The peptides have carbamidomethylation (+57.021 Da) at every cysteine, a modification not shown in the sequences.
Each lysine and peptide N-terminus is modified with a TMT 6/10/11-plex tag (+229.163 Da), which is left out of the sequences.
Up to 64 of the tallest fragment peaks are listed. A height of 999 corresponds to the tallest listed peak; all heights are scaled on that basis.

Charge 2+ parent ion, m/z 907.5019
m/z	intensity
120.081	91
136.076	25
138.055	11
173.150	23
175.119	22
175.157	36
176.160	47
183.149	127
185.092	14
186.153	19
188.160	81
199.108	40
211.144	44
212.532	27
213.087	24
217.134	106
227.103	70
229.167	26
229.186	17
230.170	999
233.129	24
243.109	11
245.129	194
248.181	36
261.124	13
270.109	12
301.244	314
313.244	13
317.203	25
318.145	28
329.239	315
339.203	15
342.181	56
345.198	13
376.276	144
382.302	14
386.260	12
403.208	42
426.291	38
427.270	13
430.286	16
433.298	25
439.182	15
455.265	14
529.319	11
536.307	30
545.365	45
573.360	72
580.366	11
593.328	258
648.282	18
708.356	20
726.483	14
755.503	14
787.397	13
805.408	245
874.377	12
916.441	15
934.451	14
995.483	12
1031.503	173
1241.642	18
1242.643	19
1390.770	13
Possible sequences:
- VPFPIPEPDGCK (prob. 99%)
Modifications: only the fixed ones | Chemical formula: C78[13C]8H134N16[15N]2O22S | Bond coverage: 10 of 11 | Precursor neutral mass: 1812.989 Da | Residues whose order the peaks leave open: P4-I5
Explained peaks: 120.081 F immonium, 183.149 int. PI-28, 185.092 int. PD-28, 199.108 int. PE-28, 211.144 int. PI, 213.087 int. PD, 217.134 int. PF-28, 227.103 int. PE, 230.170 intact tag, 245.129 int. PF, 270.109 int. PDG, 301.244 a1, 329.239 b1, 342.181 int. PFP, 376.276 y1, 426.291 b2, 439.182 int. PEPD, 455.265 int. PFPI, 536.307 y2, 545.365 a3, 573.360 b3, 593.328 y3, 708.356 y4, 787.397 y5-18, 805.408 y5, 916.441 y6-18, 934.451 y6, 1031.503 y7, 1241.642 y9, 1242.643 y9 13C

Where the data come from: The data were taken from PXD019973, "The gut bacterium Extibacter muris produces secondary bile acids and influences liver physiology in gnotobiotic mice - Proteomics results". This one is from Mus musculus. Experimental condition: material: liver. The proteins had been digested by trypsin. Instrument for these spectra: Q Exactive HF.